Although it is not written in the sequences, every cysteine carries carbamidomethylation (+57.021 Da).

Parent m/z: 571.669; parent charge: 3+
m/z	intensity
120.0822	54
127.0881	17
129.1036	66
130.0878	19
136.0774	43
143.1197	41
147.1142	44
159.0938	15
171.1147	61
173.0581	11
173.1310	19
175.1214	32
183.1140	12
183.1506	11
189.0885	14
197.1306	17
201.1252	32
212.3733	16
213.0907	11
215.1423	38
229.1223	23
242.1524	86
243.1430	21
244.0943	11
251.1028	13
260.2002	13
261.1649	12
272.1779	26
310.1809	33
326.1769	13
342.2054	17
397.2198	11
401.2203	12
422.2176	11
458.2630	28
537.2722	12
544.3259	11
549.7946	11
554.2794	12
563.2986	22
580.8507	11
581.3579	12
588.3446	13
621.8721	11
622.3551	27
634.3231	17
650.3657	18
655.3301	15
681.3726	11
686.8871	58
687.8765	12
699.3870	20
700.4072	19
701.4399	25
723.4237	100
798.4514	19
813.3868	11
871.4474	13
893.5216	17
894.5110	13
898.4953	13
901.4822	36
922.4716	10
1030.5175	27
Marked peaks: 143.1197 -> a2 | 171.1147 -> b2 | 175.1214 -> y1 | 242.1524 -> b3 | 401.2203 -> y3 | 537.2722 -> int PDGPLG | 580.8507 -> y11^2 | 581.3579 -> y11^2 isotope | 686.8871 -> y13^2 | 723.4237 -> y6 | 893.5216 -> y8
Hits:
* GLAVPDGPLGLPPKPER: 0.99
PTMs: none | Theoretical neutral mass: 1711.9621 Da | Share of listed intensity explained: 29% | Bond coverage: 8 of 16 | Protein: NHS-like protein 3 (NHSL3, Q9P206) | Location: 452-468

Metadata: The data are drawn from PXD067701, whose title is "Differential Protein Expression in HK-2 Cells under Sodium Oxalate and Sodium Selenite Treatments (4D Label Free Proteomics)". Organism: Homo sapiens. Recorded for this sample: strain: HK-2; material: cells. The proteins underwent trypsin digestion. Run on Q Exactive, fragmented with HCD.